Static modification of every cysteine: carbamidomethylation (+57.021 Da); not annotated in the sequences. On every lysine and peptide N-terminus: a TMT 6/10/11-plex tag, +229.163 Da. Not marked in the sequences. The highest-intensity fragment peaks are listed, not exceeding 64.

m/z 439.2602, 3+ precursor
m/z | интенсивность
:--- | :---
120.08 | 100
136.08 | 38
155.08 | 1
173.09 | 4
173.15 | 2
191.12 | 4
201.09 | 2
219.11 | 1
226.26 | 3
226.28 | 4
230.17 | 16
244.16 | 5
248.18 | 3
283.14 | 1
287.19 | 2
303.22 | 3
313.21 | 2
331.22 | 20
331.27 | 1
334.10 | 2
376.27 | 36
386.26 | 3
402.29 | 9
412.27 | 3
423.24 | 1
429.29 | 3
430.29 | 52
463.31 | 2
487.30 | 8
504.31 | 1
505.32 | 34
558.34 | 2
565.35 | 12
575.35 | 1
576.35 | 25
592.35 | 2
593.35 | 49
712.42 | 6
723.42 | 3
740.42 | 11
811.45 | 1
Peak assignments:
  376.27 y1 +K
  505.32 y2 +E
  576.35 y3 +A
  723.42 y4 +F
  331.22 b1 +T
  430.29 b2 +V
  593.35 b3 +Y
  740.42 b4 +F
  811.45 b5 +A
  487.30 y2-H2O
  244.16 y2-H2O++
  558.34 y3-H2O
  412.27 b2-H2O
  303.22 a1
  402.29 a2
  565.35 a3
  712.42 a4
  173.09 internal-AE-CO
  191.12 internal-FA-CO
  201.09 internal-AE
  219.11 internal-FA
  120.08 Imm-F
  136.08 Imm-Y
  230.17 tag ion
Candidate sequences:
1) TVYFAEK (confidence 0.99)
Mods: only the fixed ones; Theoretical neutral mass: 1314.7589 Da; Precursor mass error: -0.1 ppm; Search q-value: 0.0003; Protein: Cysteine-rich protein 2 (CRIP2, P52943); Protein positions: 11-17

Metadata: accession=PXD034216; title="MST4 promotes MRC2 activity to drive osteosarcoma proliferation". Biological source: Homo sapiens. Experimental condition: strain: SaOS-2; material: osteosarcoma cells; tmt mix: MST4 overexpression and empty vector control, three replicates each. enzyme=trypsin. Spectra were recorded on Orbitrap Fusion using HCD fragmentation.